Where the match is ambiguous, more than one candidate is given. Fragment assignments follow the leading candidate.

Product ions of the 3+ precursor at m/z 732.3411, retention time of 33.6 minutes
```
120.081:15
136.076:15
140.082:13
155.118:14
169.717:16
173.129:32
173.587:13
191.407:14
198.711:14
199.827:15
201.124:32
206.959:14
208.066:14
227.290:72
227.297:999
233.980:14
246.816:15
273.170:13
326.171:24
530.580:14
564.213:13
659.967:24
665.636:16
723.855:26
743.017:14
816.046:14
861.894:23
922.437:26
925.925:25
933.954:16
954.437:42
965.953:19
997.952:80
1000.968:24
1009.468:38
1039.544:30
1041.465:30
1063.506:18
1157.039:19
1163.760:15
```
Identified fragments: y18^2+ at 997.952; y17^2+ at 954.437; y19-CH4SO^2+ at 1009.468; a2 at 173.129; b2 at 201.124; y19^2+ at 1041.465; y12^2+ at 723.855; y17-CH4SO^2+ at 922.437; y16^2+ at 925.925; y14^2+ at 861.894; y18-CH4SO^2+ at 965.953; y9 at 1063.506; y18^3+ at 665.636; imm F at 120.081
Ranked matches:
* LSSGGAEM(+15.99)FHVQEM(+15.99)VVGQEK (90%)
Modified residues: oxidation on M8 and oxidation on M14; Formula: C92H147N25O33S2; Calculated monoisotopic mass: 2194.0035 Da; Mass error: -0.9 ppm; Matched intensity: 22%; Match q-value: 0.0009; Organism: Homo sapiens; Measured neutral mass: 2194.001 Da

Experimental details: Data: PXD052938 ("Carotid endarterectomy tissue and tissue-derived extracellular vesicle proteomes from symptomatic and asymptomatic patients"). The sample was taken from Homo sapiens. Proteolytic enzyme: trypsin. MS instrument: Orbitrap Exploris 480 | fragmentation: HCD.